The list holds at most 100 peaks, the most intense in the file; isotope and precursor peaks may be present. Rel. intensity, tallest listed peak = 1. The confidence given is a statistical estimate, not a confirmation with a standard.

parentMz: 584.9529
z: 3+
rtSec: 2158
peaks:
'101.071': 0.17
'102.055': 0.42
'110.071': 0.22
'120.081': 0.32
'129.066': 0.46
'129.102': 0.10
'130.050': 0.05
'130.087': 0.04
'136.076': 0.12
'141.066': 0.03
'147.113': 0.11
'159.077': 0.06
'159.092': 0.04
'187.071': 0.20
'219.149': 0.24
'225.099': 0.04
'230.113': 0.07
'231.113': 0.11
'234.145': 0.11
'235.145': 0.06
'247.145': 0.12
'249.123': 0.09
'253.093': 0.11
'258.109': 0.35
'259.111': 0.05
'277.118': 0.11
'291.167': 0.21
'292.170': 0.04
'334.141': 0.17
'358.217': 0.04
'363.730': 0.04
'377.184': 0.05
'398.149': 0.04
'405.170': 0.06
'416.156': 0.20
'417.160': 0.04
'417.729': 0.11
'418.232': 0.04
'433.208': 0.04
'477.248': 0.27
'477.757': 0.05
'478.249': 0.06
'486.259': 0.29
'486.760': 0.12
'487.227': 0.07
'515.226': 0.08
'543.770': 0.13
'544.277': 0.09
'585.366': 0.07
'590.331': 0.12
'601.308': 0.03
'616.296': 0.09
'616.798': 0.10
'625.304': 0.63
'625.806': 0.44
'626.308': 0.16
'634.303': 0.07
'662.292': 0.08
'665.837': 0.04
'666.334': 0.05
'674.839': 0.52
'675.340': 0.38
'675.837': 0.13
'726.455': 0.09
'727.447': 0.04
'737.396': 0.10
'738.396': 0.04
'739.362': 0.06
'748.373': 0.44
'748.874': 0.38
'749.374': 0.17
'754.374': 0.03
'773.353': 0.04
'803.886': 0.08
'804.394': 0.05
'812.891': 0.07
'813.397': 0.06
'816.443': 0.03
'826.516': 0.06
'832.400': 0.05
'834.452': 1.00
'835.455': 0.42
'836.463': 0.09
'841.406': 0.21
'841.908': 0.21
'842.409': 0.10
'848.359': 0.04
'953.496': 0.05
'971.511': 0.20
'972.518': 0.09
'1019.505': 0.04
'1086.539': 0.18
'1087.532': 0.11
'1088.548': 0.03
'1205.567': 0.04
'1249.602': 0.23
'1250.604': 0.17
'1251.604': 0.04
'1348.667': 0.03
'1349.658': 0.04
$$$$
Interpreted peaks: a2 (101.07), imm(E) (102.06), imm(H) (110.07), imm(F) (120.08), b2 (129.07), y1-18 (129.10), y1-17 (130.09), imm(Y) (136.08), y1 (147.11), int(GE-28) (159.08), imm(W) (159.09), int(GE) (187.07), int(FV-28) (219.15), int(DH-28) (225.10), a3 (230.11), y2 (234.15), int(FV) (247.15), int(EF-28) (249.12), int(DH) (253.09), b3 (258.11), b3 isotope (259.11), int(EF) (277.12), y3 (291.17), y3 isotope (292.17), int(GEF) (334.14), int(YDH) (416.16), int(YDH) isotope (417.16), y7(2+) (417.73), y7(2+) isotope (418.23), int(GEFV) (433.21), y4 (477.25), y4 isotope (478.25), y8(2+) (486.26), y8(2+) isotope (486.76), int(VYDH) (515.23), y9(2+) (543.77), y9(2+) isotope (544.28), y5 (590.33), y10-18(2+) (616.30), y10-18(2+) isotope (616.80), y10(2+) (625.30), y10(2+) isotope (625.81), y10(2+) 2nd isotope (626.31), y11-18(2+) (665.84), y11-18(2+) isotope (666.33), y11(2+) (674.84), y11(2+) isotope (675.34), y11(2+) 2nd isotope (675.84), y6 (737.40), y6 isotope (738.40), y12-18(2+) (739.36), y12(2+) (748.37), y12(2+) isotope (748.87), y12(2+) 2nd isotope (749.37), y13-18(2+) (803.89), y13-18(2+) isotope (804.39), y13(2+) (812.89), y13(2+) isotope (813.40), y7-18 (816.44), y14-18(2+) (832.40), y7 (834.45), y7 isotope (835.46), y7 2nd isotope (836.46), y14(2+) (841.41), y14(2+) isotope (841.91), y14(2+) 2nd isotope (842.41), y8-18 (953.50), y8 (971.51), y8 isotope (972.52), y9 (1086.54), y10 (1249.60), y10 isotope (1250.60), y10 2nd isotope (1251.60), y11 (1348.67), y11 isotope (1349.66)
Rank 1: AGEFVYDHPFLWGSK (very strong)
Modified residues: none | Formula: C85H113N19O22 | Mass error: +3.5 ppm | Explained intensity: 90% | Bond coverage: 14 of 14 | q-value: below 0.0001 | From protein: cytochrome-c oxidase (Celly_2050, F0RE97) | Protein's organism: Cellulophaga lytica

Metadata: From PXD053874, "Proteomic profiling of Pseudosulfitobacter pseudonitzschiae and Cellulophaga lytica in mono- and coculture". The study covers Cellulophaga lytica and Pseudosulfitobacter pseudonitzschiae. The protease here was trypsin. These are HCD spectra acquired on Orbitrap Exploris 480.